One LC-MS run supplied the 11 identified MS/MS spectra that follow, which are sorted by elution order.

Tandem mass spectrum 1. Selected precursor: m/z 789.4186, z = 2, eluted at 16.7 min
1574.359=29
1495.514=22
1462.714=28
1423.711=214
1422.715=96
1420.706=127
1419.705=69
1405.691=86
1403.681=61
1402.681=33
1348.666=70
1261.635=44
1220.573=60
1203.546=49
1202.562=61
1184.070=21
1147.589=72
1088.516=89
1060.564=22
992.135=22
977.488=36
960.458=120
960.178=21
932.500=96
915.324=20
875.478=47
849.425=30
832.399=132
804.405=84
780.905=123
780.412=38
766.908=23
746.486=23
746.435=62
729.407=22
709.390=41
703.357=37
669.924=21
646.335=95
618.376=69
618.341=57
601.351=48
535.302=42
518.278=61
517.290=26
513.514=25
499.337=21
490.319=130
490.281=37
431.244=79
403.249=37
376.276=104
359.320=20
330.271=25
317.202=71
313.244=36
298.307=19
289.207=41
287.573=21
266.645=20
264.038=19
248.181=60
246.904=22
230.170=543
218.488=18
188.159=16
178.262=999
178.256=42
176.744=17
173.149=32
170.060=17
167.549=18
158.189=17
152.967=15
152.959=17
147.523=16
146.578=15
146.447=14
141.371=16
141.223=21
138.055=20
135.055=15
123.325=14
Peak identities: [(376.276, "y1 +K(tmt)"), (490.319, "y2 +N"), (618.376, "y3 +Q"), (746.435, "y4 +Q"), (875.478, "y5 +E"), (932.500, "y6 +G"), (1060.564, "y7 +Q"), (1147.589, "y8 +S"), (1261.635, "y9 +N"), (317.202, "b1 +(tmt)-S"), (431.244, "b2 +N"), (518.278, "b3 +S"), (646.335, "b4 +Q"), (703.357, "b5 +G"), (832.399, "b6 +E"), (960.458, "b7 +Q"), (1088.516, "b8 +Q"), (1202.562, "b9 +N"), (601.351, "y3-17"), (729.407, "y4-17"), (289.207, "a1"), (403.249, "a2"), (490.281, "a3"), (618.341, "a4"), (804.405, "a6"), (780.412, "parent-18^2"), (780.905, "parent-17^2"), (230.170, "cleaved tag")]
Candidate peptides:
1) (tmt)-SNSQGEQQNK(tmt) (confidence 0.99)
Bonds covered: 9 of 9
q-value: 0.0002

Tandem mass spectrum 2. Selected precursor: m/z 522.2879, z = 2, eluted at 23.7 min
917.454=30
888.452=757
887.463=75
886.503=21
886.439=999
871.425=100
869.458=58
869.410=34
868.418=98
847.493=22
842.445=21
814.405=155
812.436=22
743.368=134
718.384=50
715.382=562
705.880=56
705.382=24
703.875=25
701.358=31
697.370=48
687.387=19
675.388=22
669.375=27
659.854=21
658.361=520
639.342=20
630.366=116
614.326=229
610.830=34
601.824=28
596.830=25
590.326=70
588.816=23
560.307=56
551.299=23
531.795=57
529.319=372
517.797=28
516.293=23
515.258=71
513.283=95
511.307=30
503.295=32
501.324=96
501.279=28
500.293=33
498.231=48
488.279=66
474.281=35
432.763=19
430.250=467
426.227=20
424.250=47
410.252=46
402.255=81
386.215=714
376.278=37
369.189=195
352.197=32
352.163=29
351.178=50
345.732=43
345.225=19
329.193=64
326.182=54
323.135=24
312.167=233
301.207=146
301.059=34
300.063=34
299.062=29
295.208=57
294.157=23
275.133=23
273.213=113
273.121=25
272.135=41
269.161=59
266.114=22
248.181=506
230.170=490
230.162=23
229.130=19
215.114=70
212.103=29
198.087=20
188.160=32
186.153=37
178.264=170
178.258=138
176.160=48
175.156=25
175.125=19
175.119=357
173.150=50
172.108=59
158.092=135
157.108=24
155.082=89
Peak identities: [(175.119, "y1 +R"), (329.193, "y3 +PG"), (386.215, "y4 +G"), (515.258, "y5 +E"), (614.326, "y6 +V"), (743.368, "y7 +E"), (301.207, "b1 +(tmt)-A"), (430.250, "b2 +E"), (529.319, "b3 +V"), (658.361, "b4 +E"), (715.382, "b5 +G"), (812.436, "b6 +P"), (869.458, "b7 +G"), (157.108, "y1-18"), (158.092, "y1-17"), (215.114, "y2-17"), (312.167, "y3-17"), (369.189, "y4-17"), (498.231, "y5-17"), (511.307, "b3-18"), (697.370, "b5-18"), (273.213, "a1"), (402.255, "a2"), (501.324, "a3"), (630.366, "a4"), (687.387, "a5"), (513.283, "parent-18^2"), (155.082, "internal GP"), (212.103, "internal GPG"), (230.170, "cleaved tag")]
Candidate peptides:
1) (tmt)-AEVEGPGR (confidence 0.99)
Bonds covered: 7 of 7
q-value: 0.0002

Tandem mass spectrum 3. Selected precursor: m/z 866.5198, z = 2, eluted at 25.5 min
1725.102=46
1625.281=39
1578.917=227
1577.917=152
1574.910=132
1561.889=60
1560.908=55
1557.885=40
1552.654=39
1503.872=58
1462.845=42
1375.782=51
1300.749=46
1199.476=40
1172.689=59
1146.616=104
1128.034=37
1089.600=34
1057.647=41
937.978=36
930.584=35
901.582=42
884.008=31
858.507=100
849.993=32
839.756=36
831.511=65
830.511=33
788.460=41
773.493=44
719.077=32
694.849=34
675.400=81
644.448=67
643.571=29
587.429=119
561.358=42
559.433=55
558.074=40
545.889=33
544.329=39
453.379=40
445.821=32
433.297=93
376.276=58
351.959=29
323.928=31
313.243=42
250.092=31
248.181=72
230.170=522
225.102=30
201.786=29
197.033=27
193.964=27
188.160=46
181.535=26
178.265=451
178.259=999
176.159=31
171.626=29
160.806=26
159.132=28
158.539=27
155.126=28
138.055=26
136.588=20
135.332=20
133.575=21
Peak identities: [(376.276, "y1 +K(tmt)"), (433.297, "y2 +G"), (561.358, "y3 +Q"), (675.400, "y4 +N"), (587.429, "b1 +(tmt)-K(tmt)"), (644.448, "b2 +G"), (773.493, "b3 +E"), (830.511, "b4 +G"), (1057.647, "b6 +VQ"), (544.329, "y3-17"), (559.433, "a1"), (230.170, "cleaved tag")]
Candidate peptides:
1) (tmt)-K(tmt)GEGVQNQGK(tmt) (confidence 0.90)
Bonds covered: 8 of 9
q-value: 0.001

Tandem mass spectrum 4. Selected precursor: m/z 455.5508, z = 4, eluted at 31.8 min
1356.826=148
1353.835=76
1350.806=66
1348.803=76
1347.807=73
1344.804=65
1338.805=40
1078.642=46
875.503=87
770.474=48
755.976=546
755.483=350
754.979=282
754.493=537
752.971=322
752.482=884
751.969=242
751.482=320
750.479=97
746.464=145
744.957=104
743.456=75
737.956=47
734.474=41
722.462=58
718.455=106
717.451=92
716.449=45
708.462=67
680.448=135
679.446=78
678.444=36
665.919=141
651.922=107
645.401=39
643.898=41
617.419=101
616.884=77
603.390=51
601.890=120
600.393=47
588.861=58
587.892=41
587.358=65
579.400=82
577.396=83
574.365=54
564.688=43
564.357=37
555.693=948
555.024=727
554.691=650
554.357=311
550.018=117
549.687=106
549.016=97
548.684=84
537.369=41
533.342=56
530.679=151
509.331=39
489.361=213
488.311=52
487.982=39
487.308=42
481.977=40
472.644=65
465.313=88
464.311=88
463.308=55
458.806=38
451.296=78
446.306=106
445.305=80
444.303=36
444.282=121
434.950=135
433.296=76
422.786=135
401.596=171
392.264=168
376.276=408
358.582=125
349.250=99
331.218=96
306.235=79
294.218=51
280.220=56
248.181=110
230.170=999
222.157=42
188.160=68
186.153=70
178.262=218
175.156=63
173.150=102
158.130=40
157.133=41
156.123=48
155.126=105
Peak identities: [(376.276, "y1 +K(tmt)"), (489.361, "y2 +L"), (617.419, "y3 +Q"), (746.464, "y4 +E"), (875.503, "y5 +E"), (616.884, "y6^2 +K(tmt)"), (294.218, "b1^2 +(tmt)-K(tmt)"), (537.369, "b3^2 +K(tmt)E"), (358.582, "b3^3"), (601.890, "b4^2 +E"), (401.596, "b4^3"), (665.919, "b5^2 +Q"), (444.282, "b5^3"), (722.462, "b6^2 +L"), (481.977, "b6^3"), (600.393, "y3-17"), (451.296, "parent-17^4"), (230.170, "cleaved tag")]
Candidate peptides:
1) (tmt)-K(tmt)K(tmt)EEQLK(tmt) (confidence 0.90)
Bonds covered: 6 of 6
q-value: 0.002

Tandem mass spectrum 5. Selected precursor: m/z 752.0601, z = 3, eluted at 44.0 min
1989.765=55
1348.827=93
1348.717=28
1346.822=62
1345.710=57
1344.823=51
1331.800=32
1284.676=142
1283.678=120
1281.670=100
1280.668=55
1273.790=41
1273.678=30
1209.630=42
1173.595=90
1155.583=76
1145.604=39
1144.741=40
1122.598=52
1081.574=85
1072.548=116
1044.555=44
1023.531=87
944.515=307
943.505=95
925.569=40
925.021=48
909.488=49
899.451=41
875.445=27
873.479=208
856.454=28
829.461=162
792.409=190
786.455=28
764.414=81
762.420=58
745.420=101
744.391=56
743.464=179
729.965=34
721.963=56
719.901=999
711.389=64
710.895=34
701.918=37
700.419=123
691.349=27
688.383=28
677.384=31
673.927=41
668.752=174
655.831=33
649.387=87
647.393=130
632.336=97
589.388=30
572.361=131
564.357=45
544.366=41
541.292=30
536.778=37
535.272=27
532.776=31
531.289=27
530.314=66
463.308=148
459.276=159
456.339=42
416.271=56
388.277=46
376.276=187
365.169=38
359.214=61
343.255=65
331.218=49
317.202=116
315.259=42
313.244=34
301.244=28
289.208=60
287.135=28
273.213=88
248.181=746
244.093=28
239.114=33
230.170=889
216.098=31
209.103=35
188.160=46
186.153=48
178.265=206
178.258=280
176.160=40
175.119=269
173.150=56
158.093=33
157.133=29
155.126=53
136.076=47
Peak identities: [(175.119, "y1 +R"), (531.289, "y4 +NLE"), (632.336, "y5 +T"), (745.420, "y6 +L"), (873.479, "y7 +Q"), (944.515, "y8 +A"), (1081.574, "y9 +H"), (541.292, "y9^2"), (331.218, "b1 +(tmt)-T"), (459.276, "b2 +Q"), (572.361, "b3 +L"), (700.419, "b4 +Q"), (829.461, "b5 +E"), (943.505, "b6 +N"), (1072.548, "b7 +E"), (1173.595, "b8 +T"), (655.831, "b9^2 +H"), (691.349, "b10^2 +A"), (158.093, "y1-17"), (287.135, "y2-17"), (856.454, "y7-17"), (532.776, "y9-17^2"), (1155.583, "b8-18"), (544.366, "a3"), (1044.555, "a7"), (1145.604, "a8"), (230.170, "cleaved tag")]
Candidate peptides:
1) (tmt)-TQLQENETHAQLTNLER (confidence 0.99)
Bonds covered: 14 of 16
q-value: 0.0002
Probably co-isolated: (tmt)-SVNFDM(ox)TSK(tmt) (2+), giving y1 376.276, b2 416.271, y2 463.308, b3 530.314, y3 564.357, b4 677.384, y4 711.389, b5 792.409

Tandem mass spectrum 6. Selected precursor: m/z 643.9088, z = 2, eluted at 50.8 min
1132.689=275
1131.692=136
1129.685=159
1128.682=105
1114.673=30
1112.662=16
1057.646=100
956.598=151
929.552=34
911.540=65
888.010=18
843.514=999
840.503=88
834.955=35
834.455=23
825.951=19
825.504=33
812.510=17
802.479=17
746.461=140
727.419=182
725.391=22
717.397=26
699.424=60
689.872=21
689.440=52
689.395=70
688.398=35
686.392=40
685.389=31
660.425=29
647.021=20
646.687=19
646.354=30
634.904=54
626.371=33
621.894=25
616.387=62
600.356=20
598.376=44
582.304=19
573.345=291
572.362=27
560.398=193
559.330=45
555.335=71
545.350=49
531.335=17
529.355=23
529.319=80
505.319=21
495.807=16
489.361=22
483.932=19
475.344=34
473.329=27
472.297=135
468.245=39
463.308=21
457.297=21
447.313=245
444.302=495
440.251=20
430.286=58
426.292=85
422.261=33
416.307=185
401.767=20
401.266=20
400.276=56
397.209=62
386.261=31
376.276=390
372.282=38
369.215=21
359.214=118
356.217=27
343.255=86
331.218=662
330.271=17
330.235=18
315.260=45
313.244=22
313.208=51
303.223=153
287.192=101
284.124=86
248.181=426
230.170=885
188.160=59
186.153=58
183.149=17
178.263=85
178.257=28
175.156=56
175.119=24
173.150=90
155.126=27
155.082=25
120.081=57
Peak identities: [(376.276, "y1 +K(tmt)"), (447.313, "y2 +A"), (560.398, "y3 +L"), (689.440, "y4 +E"), (746.461, "y5 +G"), (843.514, "y6 +P"), (422.261, "y6^2"), (956.598, "y7 +L"), (331.218, "b1 +(tmt)-T"), (444.302, "b2 +L"), (598.376, "b4 +PG"), (727.419, "b5 +E"), (840.503, "b6 +L"), (911.540, "b7 +A"), (430.286, "y2-17"), (825.504, "y6-18"), (426.292, "b2-18"), (303.223, "a1"), (416.307, "a2"), (699.424, "a5"), (812.510, "a6"), (634.904, "parent-18^2"), (155.082, "internal PG"), (284.124, "internal PGE"), (397.209, "internal LPGE"), (468.245, "internal PGELA"), (230.170, "cleaved tag")]
Candidate peptides:
1) (tmt)-TLPGELAK(tmt) (confidence 0.99)
Bonds covered: 7 of 7
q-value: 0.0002

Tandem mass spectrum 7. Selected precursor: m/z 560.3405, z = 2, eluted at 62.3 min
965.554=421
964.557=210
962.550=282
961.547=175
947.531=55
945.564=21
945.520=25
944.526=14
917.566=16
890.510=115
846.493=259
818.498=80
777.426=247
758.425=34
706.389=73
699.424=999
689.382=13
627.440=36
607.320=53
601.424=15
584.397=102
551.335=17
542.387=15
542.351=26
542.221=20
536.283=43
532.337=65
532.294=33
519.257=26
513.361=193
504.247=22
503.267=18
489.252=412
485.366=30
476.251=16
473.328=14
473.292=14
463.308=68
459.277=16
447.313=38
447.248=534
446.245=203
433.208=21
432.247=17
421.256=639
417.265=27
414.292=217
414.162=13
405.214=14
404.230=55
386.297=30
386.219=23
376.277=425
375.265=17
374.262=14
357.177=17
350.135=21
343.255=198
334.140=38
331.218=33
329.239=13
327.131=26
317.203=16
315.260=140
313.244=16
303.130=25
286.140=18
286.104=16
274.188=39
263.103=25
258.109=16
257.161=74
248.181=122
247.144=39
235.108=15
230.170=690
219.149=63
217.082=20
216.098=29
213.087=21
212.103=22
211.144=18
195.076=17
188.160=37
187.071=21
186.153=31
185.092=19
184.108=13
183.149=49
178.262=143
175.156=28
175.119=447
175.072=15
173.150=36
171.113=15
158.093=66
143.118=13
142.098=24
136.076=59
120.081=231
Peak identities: [(175.119, "y1 +R"), (274.188, "y2 +V"), (421.256, "y3 +F"), (536.283, "y4 +D"), (607.320, "y5 +A"), (706.389, "y6 +V"), (777.426, "y7 +A"), (343.255, "b1 +(tmt)-L"), (414.292, "b2 +A"), (513.361, "b3 +V"), (584.397, "b4 +A"), (699.424, "b5 +D"), (846.493, "b6 +F"), (945.564, "b7 +V"), (158.093, "y1-17"), (257.161, "y2-17"), (404.230, "y3-17"), (519.257, "y4-17"), (315.260, "a1"), (386.297, "a2"), (485.366, "a3"), (818.498, "a6"), (917.566, "a7"), (551.335, "parent-18^2"), (143.118, "internal AV-28"), (171.113, "internal AV"), (187.071, "internal AD"), (219.149, "internal FV-28"), (235.108, "internal DF-28"), (247.144, "internal FV"), (263.103, "internal DF"), (286.140, "internal VAD"), (334.140, "internal ADF"), (357.177, "internal AVAD"), (433.208, "internal VADF"), (120.081, "imm(F)"), (230.170, "cleaved tag")]
Candidate peptides:
1) (tmt)-LAVADFVR (confidence 0.99)
Bonds covered: 7 of 7
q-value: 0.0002

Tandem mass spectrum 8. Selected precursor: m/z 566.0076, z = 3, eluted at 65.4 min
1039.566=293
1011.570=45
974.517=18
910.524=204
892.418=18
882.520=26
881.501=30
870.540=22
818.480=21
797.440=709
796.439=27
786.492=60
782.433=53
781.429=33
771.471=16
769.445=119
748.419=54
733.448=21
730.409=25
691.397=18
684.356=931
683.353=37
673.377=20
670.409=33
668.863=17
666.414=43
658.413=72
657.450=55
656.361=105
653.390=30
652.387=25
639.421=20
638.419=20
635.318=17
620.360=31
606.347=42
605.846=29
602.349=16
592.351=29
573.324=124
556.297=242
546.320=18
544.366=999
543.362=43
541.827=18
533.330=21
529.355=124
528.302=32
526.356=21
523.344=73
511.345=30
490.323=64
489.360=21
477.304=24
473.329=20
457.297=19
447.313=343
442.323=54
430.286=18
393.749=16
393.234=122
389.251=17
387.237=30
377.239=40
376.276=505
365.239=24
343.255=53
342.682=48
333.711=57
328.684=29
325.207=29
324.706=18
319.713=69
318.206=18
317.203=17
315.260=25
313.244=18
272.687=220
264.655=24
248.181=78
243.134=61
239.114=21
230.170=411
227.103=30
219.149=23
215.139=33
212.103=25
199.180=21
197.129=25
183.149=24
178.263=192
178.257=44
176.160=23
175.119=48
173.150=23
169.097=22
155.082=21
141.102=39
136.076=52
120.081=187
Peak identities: [(376.276, "y1 +K(tmt)"), (447.313, "y2 +A"), (544.366, "y3 +P"), (272.687, "y3^2"), (657.450, "y4 +I"), (786.492, "y5 +E"), (393.749, "y5^2"), (393.234, "b1 +(tmt)-Y"), (556.297, "b2 +Y"), (684.356, "b3 +Q"), (797.440, "b4 +I"), (910.524, "b5 +I"), (1039.566, "b6 +E"), (430.286, "y2-17"), (526.356, "y3-18"), (365.239, "a1"), (528.302, "a2"), (656.361, "a3"), (769.445, "a4"), (1011.570, "a6"), (141.102, "internal PA-28"), (169.097, "internal PA"), (215.139, "internal IE-28"), (243.134, "internal IE"), (136.076, "imm(Y)"), (230.170, "cleaved tag")]
Candidate peptides:
1) (tmt)-YYQIIEIPAK(tmt) (confidence 0.99)
Bonds covered: 9 of 9
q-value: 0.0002

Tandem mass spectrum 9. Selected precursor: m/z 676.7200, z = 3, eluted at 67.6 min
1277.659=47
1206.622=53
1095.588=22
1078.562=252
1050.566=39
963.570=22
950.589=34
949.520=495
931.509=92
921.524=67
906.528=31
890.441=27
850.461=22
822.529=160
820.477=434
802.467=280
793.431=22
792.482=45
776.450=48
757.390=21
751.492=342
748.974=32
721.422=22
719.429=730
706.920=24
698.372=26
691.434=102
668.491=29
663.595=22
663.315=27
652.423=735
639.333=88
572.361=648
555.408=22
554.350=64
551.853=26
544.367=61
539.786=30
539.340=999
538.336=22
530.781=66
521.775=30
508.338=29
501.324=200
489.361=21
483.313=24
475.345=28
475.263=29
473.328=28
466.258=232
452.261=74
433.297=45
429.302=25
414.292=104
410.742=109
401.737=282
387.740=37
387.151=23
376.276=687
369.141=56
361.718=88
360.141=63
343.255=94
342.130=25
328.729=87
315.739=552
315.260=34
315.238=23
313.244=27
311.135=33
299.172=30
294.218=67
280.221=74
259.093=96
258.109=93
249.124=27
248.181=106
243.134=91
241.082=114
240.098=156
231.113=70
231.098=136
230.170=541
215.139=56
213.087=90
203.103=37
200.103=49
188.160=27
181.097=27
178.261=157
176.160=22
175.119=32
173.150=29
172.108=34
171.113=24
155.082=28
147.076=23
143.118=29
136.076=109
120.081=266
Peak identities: [(376.276, "y1 +K(tmt)"), (539.340, "y2 +Y"), (652.423, "y3 +L"), (751.492, "y4 +V"), (822.529, "y5 +A"), (950.589, "y6 +Q"), (343.255, "b1 +(tmt)-L"), (414.292, "b2 +A"), (501.324, "b3 +S"), (572.361, "b4 +A"), (719.429, "b5 +F"), (820.477, "b6 +T"), (949.520, "b7 +E"), (1078.562, "b8 +E"), (1206.622, "b9 +Q"), (1277.659, "b10 +A"), (483.313, "b3-18"), (554.350, "b4-18"), (802.467, "b6-18"), (931.509, "b7-18"), (315.260, "a1"), (473.328, "a3"), (544.367, "a4"), (691.434, "a5"), (792.482, "a6"), (921.524, "a7"), (1050.566, "a8"), (143.118, "internal AV-28"), (171.113, "internal AV"), (172.108, "internal QA-28"), (200.103, "internal QA"), (203.103, "internal TE-28"), (213.087, "internal TE-18"), (231.098, "internal TE"), (231.113, "internal FT-18"), (240.098, "internal EQ-18"), (241.082, "internal EE-18"), (249.124, "internal FT"), (258.109, "internal EQ"), (259.093, "internal EE"), (299.172, "internal QAV"), (342.130, "internal TEE-18"), (360.141, "internal TEE"), (369.141, "internal EEQ-18"), (387.151, "internal EEQ"), (120.081, "imm(F)"), (136.076, "imm(Y)"), (230.170, "cleaved tag")]
Candidate peptides:
1) (tmt)-LASAFTEEQAVLYK(tmt) (confidence 0.99)
Bonds covered: 13 of 13
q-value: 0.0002

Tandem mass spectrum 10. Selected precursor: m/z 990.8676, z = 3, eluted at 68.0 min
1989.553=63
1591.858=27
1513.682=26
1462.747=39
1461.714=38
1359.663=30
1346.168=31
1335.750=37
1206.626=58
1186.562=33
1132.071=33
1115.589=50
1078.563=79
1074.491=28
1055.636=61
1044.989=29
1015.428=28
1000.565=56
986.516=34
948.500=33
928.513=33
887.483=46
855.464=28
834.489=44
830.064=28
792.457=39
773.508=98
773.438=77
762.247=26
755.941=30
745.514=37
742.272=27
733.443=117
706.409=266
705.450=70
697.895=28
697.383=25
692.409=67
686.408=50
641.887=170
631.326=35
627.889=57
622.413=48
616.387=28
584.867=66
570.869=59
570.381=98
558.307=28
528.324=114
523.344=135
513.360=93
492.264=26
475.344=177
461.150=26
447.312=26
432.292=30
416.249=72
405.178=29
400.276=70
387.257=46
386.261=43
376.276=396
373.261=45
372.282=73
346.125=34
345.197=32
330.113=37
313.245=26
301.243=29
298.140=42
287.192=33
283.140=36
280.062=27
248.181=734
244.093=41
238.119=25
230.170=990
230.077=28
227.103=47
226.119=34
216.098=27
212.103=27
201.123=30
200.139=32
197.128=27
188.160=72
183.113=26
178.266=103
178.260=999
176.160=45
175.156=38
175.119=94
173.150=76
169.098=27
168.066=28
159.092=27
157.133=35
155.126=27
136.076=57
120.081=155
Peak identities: [(376.276, "y1 +K(tmt)"), (523.344, "y2 +F"), (686.408, "y3 +Y"), (773.438, "y4 +S"), (887.483, "y5 +N"), (1000.565, "y6 +L"), (1115.589, "y7 +D"), (1359.663, "y9 +DE"), (416.249, "b1 +(tmt)-W"), (773.508, "b2 +K(tmt)"), (387.257, "b2^2"), (1055.636, "b5 +PAN"), (528.324, "b5^2"), (584.867, "b6^2 +L"), (641.887, "b7^2 +N"), (706.409, "b8^2 +E"), (755.941, "b9^2 +V"), (697.895, "b8-17^2"), (855.464, "b11-17^2"), (745.514, "a2"), (283.140, "internal PAN"), (346.125, "internal TDE"), (461.150, "internal TDED"), (120.081, "imm(F)"), (136.076, "imm(Y)"), (159.092, "imm(W)"), (230.170, "cleaved tag")]
Candidate peptides:
1) (tmt)-WK(tmt)PANLNEVTDEDLNSYFK(tmt) (confidence 0.99)
Bonds covered: 15 of 18
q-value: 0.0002

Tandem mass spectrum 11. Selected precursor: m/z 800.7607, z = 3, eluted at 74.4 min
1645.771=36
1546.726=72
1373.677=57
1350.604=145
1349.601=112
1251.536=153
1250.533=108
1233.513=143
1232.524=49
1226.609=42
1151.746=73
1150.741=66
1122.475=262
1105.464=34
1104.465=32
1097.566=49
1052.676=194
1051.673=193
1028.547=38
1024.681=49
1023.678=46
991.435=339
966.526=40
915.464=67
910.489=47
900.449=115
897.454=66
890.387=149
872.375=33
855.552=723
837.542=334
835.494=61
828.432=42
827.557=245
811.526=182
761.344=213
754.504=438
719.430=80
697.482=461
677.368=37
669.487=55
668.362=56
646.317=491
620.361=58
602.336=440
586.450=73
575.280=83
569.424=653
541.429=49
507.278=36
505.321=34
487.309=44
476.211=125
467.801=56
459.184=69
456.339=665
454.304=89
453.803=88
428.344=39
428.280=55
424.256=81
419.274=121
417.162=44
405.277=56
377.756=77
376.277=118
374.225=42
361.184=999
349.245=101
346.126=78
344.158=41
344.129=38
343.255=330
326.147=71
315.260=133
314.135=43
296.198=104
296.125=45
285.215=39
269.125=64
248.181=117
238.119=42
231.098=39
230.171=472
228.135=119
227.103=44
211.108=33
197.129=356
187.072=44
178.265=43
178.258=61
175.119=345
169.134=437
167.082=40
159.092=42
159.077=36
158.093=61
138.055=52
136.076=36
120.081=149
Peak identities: [(175.119, "y1 +R"), (361.184, "y3 +GE"), (476.211, "y4 +D"), (575.280, "y5 +V"), (646.317, "y6 +A"), (761.344, "y7 +D"), (890.387, "y8 +E"), (991.435, "y9 +T"), (1122.475, "y10 +M"), (1250.533, "y11 +Q"), (1349.601, "y12 +V"), (343.255, "b1 +(tmt)-I"), (456.339, "b2 +L"), (569.424, "b3 +L"), (697.482, "b4 +Q"), (754.504, "b5 +G"), (855.552, "b6 +T"), (1051.673, "b8 +PV"), (1150.741, "b9 +V"), (158.093, "y1-17"), (344.158, "y3-17"), (459.184, "y4-17"), (872.375, "y8-18"), (1104.465, "y10-18"), (1232.524, "y11-18"), (1233.513, "y11-17"), (837.542, "b6-18"), (315.260, "a1"), (428.344, "a2"), (541.429, "a3"), (669.487, "a4"), (827.557, "a6"), (1023.678, "a8"), (159.077, "internal GT"), (169.134, "internal PV-28"), (187.072, "internal DA"), (197.129, "internal PV"), (228.135, "internal VQ"), (231.098, "internal TE"), (296.198, "internal PVV"), (346.126, "internal TED"), (417.162, "internal TEDA"), (424.256, "internal PVVQ"), (230.171, "cleaved tag"), (1024.681, "a8 iso1"), (1052.676, "b8 iso1"), (1105.464, "y10-18 iso1"), (1151.746, "b9 iso1"), (1251.536, "y11 iso1"), (1350.604, "y12 iso1")]
Candidate peptides:
1) (tmt)-ILLQGTPVVQMTEDAVDGER (confidence 0.99)
Bonds covered: 17 of 19
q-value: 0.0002

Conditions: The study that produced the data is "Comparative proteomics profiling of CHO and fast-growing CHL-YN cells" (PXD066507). The sample originates from Cricetulus griseus. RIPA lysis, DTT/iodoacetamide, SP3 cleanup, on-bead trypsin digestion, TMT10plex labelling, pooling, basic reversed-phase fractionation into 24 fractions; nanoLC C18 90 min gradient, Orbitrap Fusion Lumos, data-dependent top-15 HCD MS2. Experimental condition: tmt channels: CHO-K1-IgG cells, CHL-YN-IgG cells, lung tissue (triplicates); fraction: 12. The enzyme used for digestion was trypsin. Tandem mass spectra were obtained on Orbitrap Fusion Lumos by means of HCD fragmentation.